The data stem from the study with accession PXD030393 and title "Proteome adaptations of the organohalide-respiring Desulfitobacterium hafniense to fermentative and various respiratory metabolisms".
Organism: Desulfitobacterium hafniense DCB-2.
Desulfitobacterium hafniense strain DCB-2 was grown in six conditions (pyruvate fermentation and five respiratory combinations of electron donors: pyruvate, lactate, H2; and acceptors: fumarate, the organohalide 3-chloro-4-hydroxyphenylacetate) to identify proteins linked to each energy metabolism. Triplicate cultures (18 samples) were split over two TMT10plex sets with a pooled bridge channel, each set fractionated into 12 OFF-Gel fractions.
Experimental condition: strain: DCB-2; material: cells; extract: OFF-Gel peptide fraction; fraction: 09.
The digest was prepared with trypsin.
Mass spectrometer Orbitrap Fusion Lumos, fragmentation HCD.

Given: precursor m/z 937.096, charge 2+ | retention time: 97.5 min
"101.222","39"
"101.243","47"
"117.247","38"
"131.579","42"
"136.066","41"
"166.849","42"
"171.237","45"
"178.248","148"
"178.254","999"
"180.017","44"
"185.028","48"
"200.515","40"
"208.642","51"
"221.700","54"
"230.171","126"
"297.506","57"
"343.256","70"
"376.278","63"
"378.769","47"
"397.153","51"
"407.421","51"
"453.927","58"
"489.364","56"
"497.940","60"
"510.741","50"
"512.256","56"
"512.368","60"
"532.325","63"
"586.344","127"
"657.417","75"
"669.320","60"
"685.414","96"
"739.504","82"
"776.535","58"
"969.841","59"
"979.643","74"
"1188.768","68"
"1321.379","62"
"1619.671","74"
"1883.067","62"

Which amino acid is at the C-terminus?
Lysine, symbol K.

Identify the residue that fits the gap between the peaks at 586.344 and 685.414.
A gap of 99.070 fits valine (V), residue mass 99.068.

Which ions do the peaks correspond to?
376.278 y1
489.364 y2
739.504 y4
1188.768 y9
343.256 b1
586.344 b3
685.414 b4
657.417 a4
230.171 intact tag

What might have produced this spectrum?
[TMT6plex]-LENVPLPAAHIIK[TMT6plex]
Assignment confidence: 99%
Next best: none

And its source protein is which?
Dihydropteroate synthase (Dhaf_0151, B8FZD6), residues 45 to 57.

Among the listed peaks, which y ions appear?
y1, y2, y4 and y9.

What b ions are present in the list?
b1, b3 and b4.